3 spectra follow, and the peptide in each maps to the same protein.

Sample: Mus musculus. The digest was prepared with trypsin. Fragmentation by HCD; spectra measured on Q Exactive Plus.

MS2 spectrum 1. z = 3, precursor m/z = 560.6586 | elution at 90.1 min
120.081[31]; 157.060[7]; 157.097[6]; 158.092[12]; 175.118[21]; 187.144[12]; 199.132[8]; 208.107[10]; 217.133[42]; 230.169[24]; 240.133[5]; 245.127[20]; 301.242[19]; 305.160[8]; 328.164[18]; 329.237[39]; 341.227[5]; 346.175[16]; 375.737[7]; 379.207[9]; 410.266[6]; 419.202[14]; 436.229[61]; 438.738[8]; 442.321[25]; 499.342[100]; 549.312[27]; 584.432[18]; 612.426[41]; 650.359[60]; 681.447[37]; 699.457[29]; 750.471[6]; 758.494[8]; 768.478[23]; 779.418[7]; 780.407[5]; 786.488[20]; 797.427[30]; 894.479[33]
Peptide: (tmt)-VLGLSSPFTLGGFR (prob. 0.99)
Identified fragments:
120.081[31] (F immonium); 157.060[7] (?); 157.097[6] (?); 158.092[12] (y1-NH3+); 175.118[21] (y1+); 187.144[12] (?); 199.132[8] (?); 208.107[10] (?); 217.133[42] (int. PF-CO); 230.169[24] (intact tag); 240.133[5] (?); 245.127[20] (int. PF); 301.242[19] (a1+); 305.160[8] (y2-NH3+); 328.164[18] (int. PFT-H2O); 329.237[39] (b1+); 341.227[5] (?); 346.175[16] (int. PFT); 375.737[7] (?); 379.207[9] (y3+); 410.266[6] (?); 419.202[14] (y4-NH3+); 436.229[61] (y4+); 438.738[8] (y8-H2O++); 442.321[25] (b2+); 499.342[100] (b3+); 549.312[27] (y5+); 584.432[18] (a4+); 612.426[41] (b4+); 650.359[60] (y6+); 681.447[37] (b5-H2O+); 699.457[29] (b5+); 750.471[6] (?); 758.494[8] (a6+); 768.478[23] (b6-H2O+); 779.418[7] (y7-H2O+); 780.407[5] (y7-NH3+); 786.488[20] (b6+); 797.427[30] (y7+); 894.479[33] (y8+)

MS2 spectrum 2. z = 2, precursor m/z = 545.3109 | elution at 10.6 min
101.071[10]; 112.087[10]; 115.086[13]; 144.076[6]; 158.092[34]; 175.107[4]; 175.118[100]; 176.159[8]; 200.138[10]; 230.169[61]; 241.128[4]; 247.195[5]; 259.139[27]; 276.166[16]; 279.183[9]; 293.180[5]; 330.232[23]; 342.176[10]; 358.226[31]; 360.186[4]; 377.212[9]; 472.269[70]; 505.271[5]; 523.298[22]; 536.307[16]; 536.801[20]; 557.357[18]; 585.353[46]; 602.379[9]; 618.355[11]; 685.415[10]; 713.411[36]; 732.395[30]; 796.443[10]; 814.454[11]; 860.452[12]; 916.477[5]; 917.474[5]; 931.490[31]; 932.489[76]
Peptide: (tmt)-QNLQTTR (prob. 0.99)
Identified fragments:
101.071[10] (Q immonium); 112.087[10] (R-NH3 immonium); 115.086[13] (?); 144.076[6] (?); 158.092[34] (y1-NH3+); 175.107[4] (?); 175.118[100] (y1+); 176.159[8] (?); 200.138[10] (?); 230.169[61] (intact tag); 241.128[4] (?); 247.195[5] (?); 259.139[27] (y2-NH3+); 276.166[16] (y2+); 279.183[9] (?); 293.180[5] (?); 330.232[23] (a1+); 342.176[10] (?); 358.226[31] (b1+); 360.186[4] (y3-NH3+); 377.212[9] (y3+); 472.269[70] (b2+); 505.271[5] (y4+); 523.298[22] (?); 536.307[16] (prec-H2O++); 536.801[20] (prec-NH3++); 557.357[18] (a3+); 585.353[46] (b3+); 602.379[9] (?); 618.355[11] (y5+); 685.415[10] (a4+); 713.411[36] (b4+); 732.395[30] (y6+); 796.443[10] (b5-H2O+); 814.454[11] (b5+); 860.452[12] (?); 916.477[5] (?); 917.474[5] (?); 931.490[31] (?); 932.489[76] (?)

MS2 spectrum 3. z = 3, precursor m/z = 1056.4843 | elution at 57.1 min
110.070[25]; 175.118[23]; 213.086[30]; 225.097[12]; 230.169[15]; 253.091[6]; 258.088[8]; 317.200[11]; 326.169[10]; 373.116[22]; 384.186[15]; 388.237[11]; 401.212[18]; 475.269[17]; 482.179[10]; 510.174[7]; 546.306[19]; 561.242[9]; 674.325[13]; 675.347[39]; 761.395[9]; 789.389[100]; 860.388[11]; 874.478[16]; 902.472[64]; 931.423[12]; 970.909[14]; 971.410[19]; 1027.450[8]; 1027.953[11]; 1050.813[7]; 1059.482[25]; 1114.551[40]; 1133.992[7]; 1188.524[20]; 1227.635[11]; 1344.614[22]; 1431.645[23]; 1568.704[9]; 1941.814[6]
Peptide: (tmt)-SASAENIPDLPC(cam)DHSGVEGAAGELC(cam)PER (prob. 0.99)
Identified fragments:
110.070[25] (H immonium); 175.118[23] (y1+); 213.086[30] (int. PD); 225.097[12] (int. HS); 230.169[15] (intact tag); 253.091[6] (int. DH); 258.088[8] (int. PC(cam)); 317.200[11] (b1+); 326.169[10] (int. IPD); 373.116[22] (int. PC(cam)D); 384.186[15] (y3-NH3+); 388.237[11] (b2+); 401.212[18] (y3+); 475.269[17] (b3+); 482.179[10] (?); 510.174[7] (int. PC(cam)DH); 546.306[19] (b4+); 561.242[9] (y4+); 674.325[13] (y5+); 675.347[39] (b5+); 761.395[9] (a6+); 789.389[100] (b6+); 860.388[11] (y7+); 874.478[16] (a7+); 902.472[64] (b7+); 931.423[12] (y8+); 970.909[14] (y18++); 971.410[19] (y18++ iso1); 1027.450[8] (y19++); 1027.953[11] (y19++ iso1); 1050.813[7] (prec-NH3+++); 1059.482[25] (y10+); 1114.551[40] (b9+); 1133.992[7] (?); 1188.524[20] (y11+); 1227.635[11] (b10+); 1344.614[22] (y13+); 1431.645[23] (y14+); 1568.704[9] (y15+); 1941.814[6] (?)

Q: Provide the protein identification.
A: Biotin--protein ligase (Hlcs, Q920N2).

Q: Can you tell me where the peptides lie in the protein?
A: SASAENIPDLPCDHSGVEGAAGELCPER (122-149), VLGLSSPFTLGGFR (242-255), QNLQTTR (454-460).

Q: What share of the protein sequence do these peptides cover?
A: Sequence coverage: 49/722 residues, 7%.